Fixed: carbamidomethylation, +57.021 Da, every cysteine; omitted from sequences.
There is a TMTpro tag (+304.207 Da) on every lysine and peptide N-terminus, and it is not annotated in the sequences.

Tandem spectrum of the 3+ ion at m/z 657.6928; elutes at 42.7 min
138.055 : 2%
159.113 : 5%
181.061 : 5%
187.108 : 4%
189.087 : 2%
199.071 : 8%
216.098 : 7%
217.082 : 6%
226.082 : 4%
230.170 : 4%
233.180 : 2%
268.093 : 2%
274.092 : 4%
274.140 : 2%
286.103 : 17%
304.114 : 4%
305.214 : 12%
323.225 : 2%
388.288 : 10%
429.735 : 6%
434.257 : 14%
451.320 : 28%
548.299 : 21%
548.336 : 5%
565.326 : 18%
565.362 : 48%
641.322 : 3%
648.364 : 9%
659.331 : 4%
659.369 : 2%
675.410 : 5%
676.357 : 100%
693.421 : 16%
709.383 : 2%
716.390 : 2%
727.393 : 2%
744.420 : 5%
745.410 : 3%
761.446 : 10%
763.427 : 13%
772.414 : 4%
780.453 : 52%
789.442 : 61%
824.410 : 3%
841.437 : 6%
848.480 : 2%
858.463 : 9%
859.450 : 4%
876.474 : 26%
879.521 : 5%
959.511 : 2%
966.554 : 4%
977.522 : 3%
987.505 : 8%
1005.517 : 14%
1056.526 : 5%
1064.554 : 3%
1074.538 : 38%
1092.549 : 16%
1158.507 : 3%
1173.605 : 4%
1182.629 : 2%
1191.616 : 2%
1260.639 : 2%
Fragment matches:
y1: 451.32
y2: 565.36
y3: 693.42
y4: 780.45
y5: 879.52
y6: 966.55
y8: 1182.63
y9^2: 648.36
b1: 434.26
b2: 548.30
b3: 676.36
b4: 789.44
b5: 876.47
b6: 1005.52
b7: 1092.55
b8: 1191.62
y2-NH3: 548.34
y3-H2O: 675.41
y4-NH3: 763.43
b3-NH3: 659.33
b4-NH3: 772.41
b5-H2O: 858.46
b5-NH3: 859.45
b6-H2O: 987.51
b7-H2O: 1074.54
b8-H2O: 1173.61
b9-H2O: 1260.64
a4: 761.45
a5: 848.48
a6: 977.52
a7: 1064.55
internal SV-CO: 159.11
internal SV: 187.11
internal SE-CO: 189.09
internal SE-H2O: 199.07
internal SQ: 216.10
internal SE: 217.08
internal SVS: 274.14
internal SES-H2O: 286.10
internal SES: 304.11
intact tag: 305.21
Possible peptides:
* ENQLSESVSQNK [confident, 99%]
PTMs: only the fixed ones
Share of listed intensity explained: 86%
Bond coverage: 11 of 11
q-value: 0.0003
Protein: RUN domain-containing protein 3B (Rundc3b, Q3B7K9)
Organism: Rattus norvegicus
Order not shown by the fragments: none

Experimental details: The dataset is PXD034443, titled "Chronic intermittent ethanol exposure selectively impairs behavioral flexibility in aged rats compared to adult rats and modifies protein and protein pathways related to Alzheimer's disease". Biological source: Rattus norvegicus. Sample conditions: material: hippocampus; time: young adult (8 weeks old at start); tmt mix: ethanol gavage and water gavage rats; fraction: 18. Proteins were proteolysed with trypsin. Run on Q Exactive HF.